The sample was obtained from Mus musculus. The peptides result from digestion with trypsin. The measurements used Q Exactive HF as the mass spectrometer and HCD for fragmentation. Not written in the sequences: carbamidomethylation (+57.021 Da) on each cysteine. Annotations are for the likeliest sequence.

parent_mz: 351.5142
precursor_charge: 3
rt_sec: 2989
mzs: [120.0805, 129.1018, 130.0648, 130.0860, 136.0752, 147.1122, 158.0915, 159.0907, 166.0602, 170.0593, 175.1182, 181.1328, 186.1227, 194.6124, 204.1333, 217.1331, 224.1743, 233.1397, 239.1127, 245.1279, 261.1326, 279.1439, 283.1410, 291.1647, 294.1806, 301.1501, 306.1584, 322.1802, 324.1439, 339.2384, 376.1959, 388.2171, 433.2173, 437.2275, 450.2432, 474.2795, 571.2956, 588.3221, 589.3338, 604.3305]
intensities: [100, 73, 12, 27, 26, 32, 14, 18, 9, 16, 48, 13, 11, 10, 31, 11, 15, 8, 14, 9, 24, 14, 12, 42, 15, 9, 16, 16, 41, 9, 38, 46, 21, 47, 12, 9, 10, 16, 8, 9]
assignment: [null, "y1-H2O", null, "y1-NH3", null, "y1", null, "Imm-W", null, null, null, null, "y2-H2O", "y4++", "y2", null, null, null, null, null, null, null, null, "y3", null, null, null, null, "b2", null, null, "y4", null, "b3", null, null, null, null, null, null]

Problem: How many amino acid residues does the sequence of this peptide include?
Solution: Its length is 9 residues.

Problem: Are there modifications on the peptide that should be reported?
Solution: No, nothing to report.

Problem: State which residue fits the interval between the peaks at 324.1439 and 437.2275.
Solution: Gap 113.0836: leucine or isoleucine (L/I), residue mass 113.0841.

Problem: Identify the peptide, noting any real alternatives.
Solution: WHIPMPSGK
Posterior probability: 99%

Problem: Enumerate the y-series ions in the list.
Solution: y1, y2, y3 and y4.